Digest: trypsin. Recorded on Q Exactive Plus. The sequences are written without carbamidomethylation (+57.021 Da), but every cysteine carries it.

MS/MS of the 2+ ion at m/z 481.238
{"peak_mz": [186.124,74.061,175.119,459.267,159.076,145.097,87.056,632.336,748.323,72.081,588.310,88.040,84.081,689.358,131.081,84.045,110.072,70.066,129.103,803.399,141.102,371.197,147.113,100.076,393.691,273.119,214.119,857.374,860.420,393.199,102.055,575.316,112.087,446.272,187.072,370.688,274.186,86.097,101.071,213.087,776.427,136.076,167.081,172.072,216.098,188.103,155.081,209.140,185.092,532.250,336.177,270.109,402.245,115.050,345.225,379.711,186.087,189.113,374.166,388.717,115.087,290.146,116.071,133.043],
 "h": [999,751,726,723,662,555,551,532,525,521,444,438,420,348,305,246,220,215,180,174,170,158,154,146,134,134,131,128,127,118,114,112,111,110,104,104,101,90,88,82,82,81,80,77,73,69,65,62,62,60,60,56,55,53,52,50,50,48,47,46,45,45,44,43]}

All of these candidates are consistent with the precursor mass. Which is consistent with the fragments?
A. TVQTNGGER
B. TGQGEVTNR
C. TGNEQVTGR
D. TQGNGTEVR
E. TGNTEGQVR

Best fit: E

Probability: 99%
Peak labels: {"72.081": "immonium V", "74.061": "a1", "84.045": "immonium E-H2O", "87.056": "immonium N", "101.071": "immonium Q", "102.055": "immonium E", "112.087": "immonium R-NH3", "131.081": "a2", "159.076": "b2", "172.072": "internal GN", "175.119": "y1", "186.087": "internal GQ", "187.072": "internal EG", "188.103": "internal NT-CO", "216.098": "internal NT", "273.119": "b3", "274.186": "y2", "336.177": "y6-H2O²⁺", "374.166": "b4", "393.199": "y7-H2O²⁺", "393.691": "y7-NH3²⁺", "402.245": "y3", "459.267": "y4", "588.310": "y5", "689.358": "y6", "803.399": "y7", "860.420": "y8"}